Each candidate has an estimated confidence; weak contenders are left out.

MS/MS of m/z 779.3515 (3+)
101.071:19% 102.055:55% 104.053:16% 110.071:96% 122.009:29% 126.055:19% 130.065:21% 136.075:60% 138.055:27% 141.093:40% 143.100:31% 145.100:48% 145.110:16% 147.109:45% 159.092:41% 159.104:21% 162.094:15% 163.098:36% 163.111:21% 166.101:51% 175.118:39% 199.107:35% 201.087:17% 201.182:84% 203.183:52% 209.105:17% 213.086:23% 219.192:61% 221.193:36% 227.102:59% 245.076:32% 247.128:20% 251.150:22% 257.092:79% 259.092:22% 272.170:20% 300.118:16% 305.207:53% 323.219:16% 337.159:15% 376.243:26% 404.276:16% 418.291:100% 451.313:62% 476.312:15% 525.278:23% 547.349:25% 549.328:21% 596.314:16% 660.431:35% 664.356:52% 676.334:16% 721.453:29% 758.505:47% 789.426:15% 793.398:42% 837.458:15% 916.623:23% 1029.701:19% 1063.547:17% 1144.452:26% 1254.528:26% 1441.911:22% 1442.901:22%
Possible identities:
1. [iTRAQ8plex]-LMDEC[Methylthio]SDEPEIQAHLGQA: 99%
Modifications: an iTRAQ 8-plex tag on the N-terminus and methylthio (MMTS) blocking on C5 | Molecular formula: C89[13C]7H154N25[15N]O35S3 | Error: -4.7 ppm | Explained intensity: 26% | Bond coverage: 9 of 17 | Precursor neutral mass: 2335.033 Da | Order taken from the database: C5-D7, P9-E10, I11-Q12, H14-A18
Annotated peaks: y5 (525.278), y6 (596.314), y8 (837.458), y10 (1063.547), b1 (418.291), b2 (549.328), b3 (664.356), b4 (793.398), b7 (1144.452), y2-NH3 (201.087), internal QAH (337.159), internal PEIQAH (676.334), Imm-Q (101.071), Imm-E (102.055), Imm-M (104.053), Imm-H (110.071)

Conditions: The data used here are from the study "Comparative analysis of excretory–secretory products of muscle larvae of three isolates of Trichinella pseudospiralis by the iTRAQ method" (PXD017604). The sample was taken from Trichinella pseudospiralis. Enzymatic digestion was performed using trypsin. Note that the instrument was Q Exactive.